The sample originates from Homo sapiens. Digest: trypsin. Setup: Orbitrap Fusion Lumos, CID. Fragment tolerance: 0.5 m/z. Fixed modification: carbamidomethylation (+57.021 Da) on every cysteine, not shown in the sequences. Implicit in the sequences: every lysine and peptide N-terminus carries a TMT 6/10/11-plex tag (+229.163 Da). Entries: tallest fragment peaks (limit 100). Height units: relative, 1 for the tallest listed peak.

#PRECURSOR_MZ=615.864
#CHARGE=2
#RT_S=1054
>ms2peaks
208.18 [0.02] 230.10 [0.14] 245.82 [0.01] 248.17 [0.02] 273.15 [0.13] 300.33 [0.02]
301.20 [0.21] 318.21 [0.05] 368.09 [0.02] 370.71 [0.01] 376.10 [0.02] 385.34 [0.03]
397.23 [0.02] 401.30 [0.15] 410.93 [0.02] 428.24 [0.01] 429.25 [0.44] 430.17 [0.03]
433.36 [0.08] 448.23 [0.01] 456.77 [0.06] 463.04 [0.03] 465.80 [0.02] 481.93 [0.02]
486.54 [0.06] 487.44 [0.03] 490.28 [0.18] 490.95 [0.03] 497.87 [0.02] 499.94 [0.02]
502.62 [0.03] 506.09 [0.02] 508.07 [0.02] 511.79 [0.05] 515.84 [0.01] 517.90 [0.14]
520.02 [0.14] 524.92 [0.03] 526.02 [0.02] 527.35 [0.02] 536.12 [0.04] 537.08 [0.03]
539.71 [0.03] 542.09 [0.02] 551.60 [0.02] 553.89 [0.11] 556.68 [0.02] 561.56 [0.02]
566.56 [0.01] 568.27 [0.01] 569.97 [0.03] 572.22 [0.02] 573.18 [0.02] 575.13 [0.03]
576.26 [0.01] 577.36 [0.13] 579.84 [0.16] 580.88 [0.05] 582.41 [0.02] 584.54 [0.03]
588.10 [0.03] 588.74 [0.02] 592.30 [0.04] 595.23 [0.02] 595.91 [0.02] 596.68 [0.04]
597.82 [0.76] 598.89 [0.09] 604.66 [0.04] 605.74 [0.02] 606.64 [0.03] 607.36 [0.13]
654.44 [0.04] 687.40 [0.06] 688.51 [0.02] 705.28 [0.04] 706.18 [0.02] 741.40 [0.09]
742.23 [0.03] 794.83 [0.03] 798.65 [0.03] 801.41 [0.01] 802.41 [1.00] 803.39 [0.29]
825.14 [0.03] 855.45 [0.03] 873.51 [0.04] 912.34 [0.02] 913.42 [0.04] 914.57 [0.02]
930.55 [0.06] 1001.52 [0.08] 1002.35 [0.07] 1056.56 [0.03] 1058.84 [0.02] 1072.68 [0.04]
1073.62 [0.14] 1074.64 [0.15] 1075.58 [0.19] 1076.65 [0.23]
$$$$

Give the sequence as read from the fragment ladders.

Since the precursor at m/z 615.864 has charge 2+, its neutral mass is 1229.713 Da.

y series, read from the C-terminus, starting from water plus a proton (19.018):
y2 433.36: +414.34 = maybe G + K(+229.16); order not shown
y3 490.28: +56.92 = G
y4 577.36: +87.08 = S
y6 802.41: +225.05 = maybe P + Q; order not shown
y7 930.55: +128.14 = Q
Between the last y ion and the whole peptide (MH+): 300.17 = A with the terminal +229.16

b series, read from the N-terminus, beginning at a proton (1.007):
b1 301.20: +300.19 = A with the terminal +229.16
b2 429.25: +128.05 = Q
b4 654.44: +225.19 = maybe P + Q; order not shown
b5 741.40: +86.96 = S
b(n) 855.45: +114.05 = tentatively N, or G + G
Delta (MH+ - H2O - last b): 357.26 = K(+229.16)

Given the precursor mass, the b ion at 855.45 and the y ion at 433.36 break bonds that are 57.08 apart: G

The steps fix AQ(225.19 Da)SGGK, where a mass stands for residues that they leave open.

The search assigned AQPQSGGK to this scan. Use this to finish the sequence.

225.19: PQ, 225.111 by calculation
Calculated mass 1229.713 Da; observed 1229.713 Da.

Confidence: 99%
Peak identities: 273.15 -> a1 | 301.20 -> b1 | 401.30 -> a2 | 429.25 -> b2 | 430.17 -> b2 isotope | 433.36 -> y2 | 490.28 -> y3 | 577.36 -> y4 | 654.44 -> b4 | 687.40 -> y5-H2O | 688.51 -> y5-H2O isotope | 741.40 -> b5 | 742.23 -> b5 isotope | 802.41 -> y6 | 803.39 -> y6 isotope | 855.45 -> b7 | 930.55 -> y7